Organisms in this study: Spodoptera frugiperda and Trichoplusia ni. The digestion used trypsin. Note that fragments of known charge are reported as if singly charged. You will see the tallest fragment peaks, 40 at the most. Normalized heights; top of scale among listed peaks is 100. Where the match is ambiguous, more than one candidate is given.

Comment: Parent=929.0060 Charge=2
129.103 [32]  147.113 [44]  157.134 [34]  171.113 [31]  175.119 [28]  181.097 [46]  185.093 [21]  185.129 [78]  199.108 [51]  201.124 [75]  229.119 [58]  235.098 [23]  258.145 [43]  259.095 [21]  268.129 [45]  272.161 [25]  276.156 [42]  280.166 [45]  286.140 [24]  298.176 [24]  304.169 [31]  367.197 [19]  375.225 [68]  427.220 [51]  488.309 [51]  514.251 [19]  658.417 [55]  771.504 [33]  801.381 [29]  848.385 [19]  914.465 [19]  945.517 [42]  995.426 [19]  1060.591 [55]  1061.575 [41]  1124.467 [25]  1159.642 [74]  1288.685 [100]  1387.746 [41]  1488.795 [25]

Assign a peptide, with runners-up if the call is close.
LASPTVEVC(cam)ELGLIVEK
Reliability: 0.99
Competing matches: none

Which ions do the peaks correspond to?
129.103: y1-H2O
147.113: y1
157.134: a2
171.113: int(LG)
181.097: int(PT-H2O)
185.093: int(SP)
185.129: b2
199.108: int(PT)
201.124: int(TV)
229.119: int(VE)
258.145: y2-H2O
268.129: int(SPT-H2O)
272.161: b3
276.156: y2
280.166: int(PTV-H2O)
286.140: int(SPT)
298.176: int(PTV)
375.225: y3
427.220: int(PTVE)
488.309: y4
658.417: y6
771.504: y7
1159.642: y10
1288.685: y11
1387.746: y12
1488.795: y13

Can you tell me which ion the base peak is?
The m/z 1288.685 peak is y11, meaning the last 11 residues (EVCELGLIVEK), charge 1+.

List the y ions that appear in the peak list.
y1, y2, y3, y4, y6, y7, y10, y11, y12 and y13.